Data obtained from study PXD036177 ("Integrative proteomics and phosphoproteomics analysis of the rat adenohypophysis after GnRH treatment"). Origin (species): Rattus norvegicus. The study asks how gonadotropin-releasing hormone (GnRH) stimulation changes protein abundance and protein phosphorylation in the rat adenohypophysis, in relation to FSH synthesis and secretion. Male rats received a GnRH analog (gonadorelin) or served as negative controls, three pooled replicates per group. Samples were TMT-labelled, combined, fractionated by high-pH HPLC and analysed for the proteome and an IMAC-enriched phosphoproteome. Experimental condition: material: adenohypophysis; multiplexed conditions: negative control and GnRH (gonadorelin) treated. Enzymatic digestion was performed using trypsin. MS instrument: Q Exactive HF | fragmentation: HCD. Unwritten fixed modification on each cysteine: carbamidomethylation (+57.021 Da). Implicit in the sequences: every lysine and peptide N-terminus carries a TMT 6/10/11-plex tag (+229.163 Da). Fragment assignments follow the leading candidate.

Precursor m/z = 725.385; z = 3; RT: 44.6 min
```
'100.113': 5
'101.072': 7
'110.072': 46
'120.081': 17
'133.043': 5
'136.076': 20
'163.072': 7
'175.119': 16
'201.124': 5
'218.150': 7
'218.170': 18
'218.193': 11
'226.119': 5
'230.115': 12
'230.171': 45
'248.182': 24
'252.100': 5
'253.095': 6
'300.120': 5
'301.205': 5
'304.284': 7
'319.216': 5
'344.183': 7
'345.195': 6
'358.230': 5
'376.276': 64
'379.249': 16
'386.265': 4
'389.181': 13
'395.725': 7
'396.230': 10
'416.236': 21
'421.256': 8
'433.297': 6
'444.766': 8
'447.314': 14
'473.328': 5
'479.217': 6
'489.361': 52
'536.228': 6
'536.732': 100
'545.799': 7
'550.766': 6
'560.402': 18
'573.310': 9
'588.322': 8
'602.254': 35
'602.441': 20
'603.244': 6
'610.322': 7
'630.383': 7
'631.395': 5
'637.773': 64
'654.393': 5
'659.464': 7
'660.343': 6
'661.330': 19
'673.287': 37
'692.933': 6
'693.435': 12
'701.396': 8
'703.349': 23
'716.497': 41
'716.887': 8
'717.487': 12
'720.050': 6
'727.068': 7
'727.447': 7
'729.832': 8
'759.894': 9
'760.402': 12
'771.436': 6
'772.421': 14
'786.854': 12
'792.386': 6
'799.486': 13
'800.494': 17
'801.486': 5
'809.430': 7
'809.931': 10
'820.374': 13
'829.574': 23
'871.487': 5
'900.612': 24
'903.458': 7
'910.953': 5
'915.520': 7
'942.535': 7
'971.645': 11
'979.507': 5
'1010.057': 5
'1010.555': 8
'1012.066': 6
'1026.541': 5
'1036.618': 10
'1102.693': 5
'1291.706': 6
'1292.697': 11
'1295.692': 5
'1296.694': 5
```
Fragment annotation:
b7^2	536.732
b9^2	637.773
y1	376.276
y2	489.361
immonium H	110.072
intact tag	230.171
y4	716.497
b10^2	673.287
b8^2	602.254
y6	900.612
y5	829.574
y3	602.441
b5	820.374
b12^2	786.854
y7	971.645
b3	573.310
b11^2	729.832
b1	345.195
b4	660.343
b6^2	479.217
HD internal	253.095
immonium C(cam)	133.043
y8	1102.693
Ranked matches:
1. DVESCHDMAALNILK | 0.99
Modified residues: only the fixed ones; Molecular formula: C87[13C]8H158N22[15N]2O29S2; Matched intensity: 48%; Bonds covered: 13 of 14; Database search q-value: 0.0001; Protein match: Double-stranded RNA-binding protein Staufen homolog 1 (Stau1, Q66HP4); Protein positions: 514-528; Measured neutral mass: 2173.133 Da; Residues the ladder does not order: V2-E3